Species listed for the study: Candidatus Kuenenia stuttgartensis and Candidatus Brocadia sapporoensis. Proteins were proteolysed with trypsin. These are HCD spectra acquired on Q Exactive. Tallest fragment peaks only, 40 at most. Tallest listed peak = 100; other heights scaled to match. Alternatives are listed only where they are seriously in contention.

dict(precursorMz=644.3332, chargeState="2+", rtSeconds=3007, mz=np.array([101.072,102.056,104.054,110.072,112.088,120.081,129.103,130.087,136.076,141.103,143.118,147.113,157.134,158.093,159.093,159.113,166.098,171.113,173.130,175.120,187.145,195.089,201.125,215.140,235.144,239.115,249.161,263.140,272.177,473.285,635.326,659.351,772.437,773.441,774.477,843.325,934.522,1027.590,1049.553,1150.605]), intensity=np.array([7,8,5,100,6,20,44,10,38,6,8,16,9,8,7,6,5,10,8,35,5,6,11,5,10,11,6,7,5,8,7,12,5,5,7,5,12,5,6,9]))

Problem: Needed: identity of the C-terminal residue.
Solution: Arginine, R.

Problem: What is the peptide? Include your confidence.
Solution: HTDC[Carbamidomethyl]PLLLYR, probability 99%

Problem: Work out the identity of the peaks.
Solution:
Imm-H: 110.072
Imm-R-NH3: 112.088
Imm-Y: 136.076
y1-NH3: 158.093
y1: 175.120
b2: 239.115
p-H2O^2+: 635.326
y7: 934.522
y8: 1049.553
y9: 1150.605

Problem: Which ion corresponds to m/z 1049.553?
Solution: Ion: y8. m/z: 1049.553. Corresponds to the last 8 residues (DCPLLLYR), charge 1+.

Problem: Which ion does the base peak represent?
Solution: Peak m/z 110.072 -> Imm-H: the immonium ion of histidine.

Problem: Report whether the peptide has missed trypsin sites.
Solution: No.